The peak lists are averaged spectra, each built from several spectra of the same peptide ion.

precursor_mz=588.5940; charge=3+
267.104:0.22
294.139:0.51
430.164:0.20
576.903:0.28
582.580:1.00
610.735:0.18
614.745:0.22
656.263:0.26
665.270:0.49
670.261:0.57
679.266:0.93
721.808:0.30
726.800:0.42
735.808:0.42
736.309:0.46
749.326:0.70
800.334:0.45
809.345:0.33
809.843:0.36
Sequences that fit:
1) EHYSHENHWHLFQ (almost certain)
PTMs: none
Chemical formula: C81H102N24O22
Backbone bonds with an ion: 6 of 12
Labelled peaks: [(267.104, "b2"), (294.139, "y2"), (430.164, "b3"), (582.580, "precursor-H2O³⁺"), (610.735, "b9²⁺"), (670.261, "b10-H2O²⁺"), (679.266, "b10²⁺"), (726.800, "b11-H2O²⁺"), (735.808, "b11²⁺"), (736.309, "b11²⁺ iso1"), (749.326, "y11²⁺"), (800.334, "b12-H2O²⁺"), (809.345, "b12²⁺"), (809.843, "b12²⁺ iso1")]

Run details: Species: Zea mays. These are CID spectra.